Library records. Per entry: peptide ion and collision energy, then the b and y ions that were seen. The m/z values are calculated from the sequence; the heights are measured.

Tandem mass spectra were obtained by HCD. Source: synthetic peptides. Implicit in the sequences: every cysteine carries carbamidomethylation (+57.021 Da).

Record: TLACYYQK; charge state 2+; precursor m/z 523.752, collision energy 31
147.113 : 23.38 y1+
215.139 : 42.29 b2+
275.171 : 9.66 y2+
286.176 : 5.15 b3+
416.687 : 2.86 y6++
438.235 : 13.66 y3+
473.229 : 5.82 y7++
601.298 : 15.10 y4+
761.329 : 23.18 y5+
832.366 : 100.00 y6+
945.450 : 5.35 y7+

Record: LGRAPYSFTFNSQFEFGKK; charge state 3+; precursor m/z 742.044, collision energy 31
147.113 : 24.38 y1+
171.113 : 6.40 b2+
275.208 : 6.98 y2+
332.229 : 24.41 y3+
479.298 : 34.52 y4+
485.753 : 10.69 y8++
497.261 : 27.59 b9++
542.775 : 20.97 y9++
570.795 : 13.09 b10++
608.340 : 28.10 y5+
616.309 : 19.53 y10++
627.817 : 14.01 b11++
658.367 : 4.47 b6+
671.333 : 16.47 b12++
735.362 : 3.76 b13++
745.399 : 5.06 b7+
755.409 : 63.67 y6+
808.896 : 4.69 b14++
883.467 : 27.25 y7+
892.468 : 6.32 b8+
949.460 : 4.33 y16++
970.499 : 63.87 y8+
993.515 : 100.00 b9+
1039.510 : 4.31 b18++
1084.542 : 64.99 y9+
1140.584 : 29.25 b10+
1231.611 : 28.42 y10+
1254.627 : 12.89 b11+
1341.659 : 6.23 b12+

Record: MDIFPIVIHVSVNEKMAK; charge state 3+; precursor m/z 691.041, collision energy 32
147.113 : 10.66 y1+
218.150 : 7.57 y2+
247.075 : 75.59 b2+
349.190 : 11.52 y3+
360.159 : 46.68 b3+
477.285 : 4.72 y4+
507.227 : 2.90 b4+
571.803 : 10.73 y10++
628.345 : 9.11 y11++
677.879 : 12.93 y12++
720.371 : 7.63 y6+
734.421 : 7.98 y13++
782.948 : 100.00 y14++
819.439 : 4.93 y7+
856.482 : 38.60 y15++
906.471 : 26.39 y8+
913.024 : 9.40 y16++
970.537 : 11.55 y17++
1005.540 : 18.23 y9+
1142.599 : 26.98 y10+
1255.683 : 15.78 y11+
1354.751 : 4.58 y12+

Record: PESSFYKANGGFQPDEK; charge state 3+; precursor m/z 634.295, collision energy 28
147.113 : 26.51 y1+
227.103 : 57.71 b2+
276.155 : 26.37 y2+
314.135 : 8.39 b3+
488.235 : 36.28 y4+
616.294 : 24.79 y5+
677.325 : 9.67 y12++
711.298 : 8.93 b6+
794.376 : 15.89 y14++
820.384 : 9.36 y7+
837.892 : 100.00 y15++
839.393 : 12.99 b7+
877.405 : 18.27 y8+
902.413 : 43.90 y16++
991.448 : 13.60 y9+
1062.485 : 20.67 y10+

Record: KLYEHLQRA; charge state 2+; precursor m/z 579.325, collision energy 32
242.186 : 7.54 b2+
246.156 : 3.83 y2+
312.682 : 15.73 y5++
374.215 : 14.18 y3+
458.735 : 31.32 y7++
487.299 : 22.42 y4+
515.277 : 18.16 y8++
534.292 : 4.49 b4+
534.801 : 11.64 b8++
624.358 : 45.26 y5+
753.400 : 43.87 y6+
784.435 : 4.50 b6+
916.464 : 100.00 y7+
1029.548 : 45.26 y8+

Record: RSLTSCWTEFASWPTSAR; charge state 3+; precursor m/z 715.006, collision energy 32
175.119 : 18.55 y1+
246.156 : 2.06 y2+
266.148 : 9.77 y5++
333.188 : 4.82 y3+
357.224 : 3.20 b3+
434.236 : 7.90 y4+
458.272 : 4.49 b4+
496.735 : 5.89 b8++
531.289 : 100.00 y5+
545.304 : 6.35 b5+
561.256 : 5.13 b9++
634.790 : 2.02 b10++
705.335 : 22.66 b6+
717.368 : 29.42 y6+
804.400 : 54.25 y7+
875.437 : 35.94 y8+
891.414 : 13.77 b7+
992.462 : 7.44 b8+
1022.505 : 20.03 y9+
1121.504 : 36.25 b9+
1151.548 : 10.93 y10+
1252.596 : 4.01 y11+
1268.573 : 5.43 b10+
1339.610 : 3.28 b11+
1426.642 : 4.36 b12+

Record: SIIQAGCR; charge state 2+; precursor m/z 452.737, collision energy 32
175.119 : 16.96 y1+
201.123 : 56.69 b2+
296.137 : 3.70 y5++
314.207 : 7.48 b3+
335.150 : 3.31 y2+
352.679 : 3.71 y6++
392.171 : 25.42 y3+
463.208 : 83.79 y4+
591.267 : 85.30 y5+
704.351 : 100.00 y6+
817.435 : 2.22 y7+

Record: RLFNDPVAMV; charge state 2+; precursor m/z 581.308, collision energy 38
118.086 : 4.85 y1+
249.127 : 15.08 y2+
270.192 : 1.41 b2+
323.669 : 4.09 b5++
372.195 : 12.54 b6++
417.261 : 2.37 b3+
531.304 : 8.87 b4+
646.331 : 100.00 b5+
743.383 : 18.84 b6+
842.452 : 19.42 b7+
913.489 : 29.44 b8+
1044.530 : 2.94 b9+

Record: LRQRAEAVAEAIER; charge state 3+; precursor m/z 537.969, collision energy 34
175.119 : 99.76 y1+
270.192 : 6.47 b2+
277.680 : 19.48 b4++
304.162 : 10.66 y2+
313.198 : 3.79 b5++
344.685 : 2.88 y6++
377.720 : 49.27 b6++
394.219 : 1.65 y7++
398.251 : 1.62 b3+
413.238 : 15.66 b7++
417.246 : 15.58 y3+
462.772 : 11.51 b8++
488.283 : 59.77 y4+
494.259 : 1.16 y9++
498.291 : 16.33 b9++
562.812 : 86.57 b10++
598.331 : 100.00 b11++
607.828 : 5.29 y11++
617.325 : 47.95 y5+
654.873 : 43.21 b12++
671.857 : 30.10 y12++
688.362 : 79.93 y6+
719.394 : 68.02 b13++
787.431 : 20.25 y7+
858.468 : 19.97 y8+
987.511 : 4.06 y9+
1058.548 : 6.07 y10+
1195.654 : 2.17 b11+

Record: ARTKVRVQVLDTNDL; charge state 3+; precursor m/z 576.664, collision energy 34
132.102 : 45.48 y1+
228.146 : 1.89 b2+
247.129 : 18.58 y2+
329.193 : 1.82 b3+
470.296 : 14.32 b8++
519.830 : 23.16 b9++
576.372 : 45.68 b10++
633.886 : 100.00 b11++
684.410 : 19.09 b12++
741.431 : 35.35 b13++
798.944 : 57.81 b14++

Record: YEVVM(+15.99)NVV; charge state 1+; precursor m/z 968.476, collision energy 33
217.155 : 1.44 y2+
293.113 : 100.00 b2+
331.198 : 1.73 y3+
392.182 : 64.94 b3+
478.233 : 4.65 y4+
491.250 : 16.48 b4+
638.285 : 11.71 b5+
752.328 : 7.33 b6+
851.397 : 4.03 b7+

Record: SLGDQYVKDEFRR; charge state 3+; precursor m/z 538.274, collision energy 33
175.119 : 8.15 y1+
201.123 : 12.77 b2+
239.648 : 2.10 y3++
258.145 : 1.43 b3+
304.169 : 2.66 y4++
361.683 : 0.48 y5++
373.172 : 0.53 b4+
425.730 : 2.30 y6++
475.264 : 2.95 y7++
478.288 : 0.94 y3+
556.796 : 8.15 y8++
607.331 : 5.85 y4+
620.825 : 18.81 y9++
678.339 : 6.19 y10++
706.849 : 100.00 y11++
722.358 : 2.69 y5+
763.392 : 3.51 y12++
850.453 : 1.07 y6+
949.521 : 0.45 y7+
1006.484 : 0.30 b9+

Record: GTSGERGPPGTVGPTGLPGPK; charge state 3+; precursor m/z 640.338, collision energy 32
147.113 : 6.42 y1+
159.076 : 12.34 b2+
244.166 : 14.44 y2+
301.187 : 7.31 y3+
371.678 : 3.79 b8++
383.727 : 53.22 y8++
398.240 : 100.00 y4+
412.237 : 12.83 y9++
448.715 : 3.53 b10++
499.239 : 13.83 b11++
511.324 : 4.41 y5+
568.345 : 21.70 y6+
577.283 : 5.83 b13++
588.274 : 5.18 b6+
645.295 : 8.09 b7+
669.393 : 25.22 y7+
766.446 : 60.89 y8+
823.467 : 86.87 y9+
837.452 : 8.10 y18++
839.401 : 4.28 b9+
880.968 : 23.06 y19++
896.422 : 12.36 b10+
922.536 : 11.68 y10+
997.470 : 35.55 b11+
1096.538 : 18.09 b12+
1153.560 : 18.98 b13+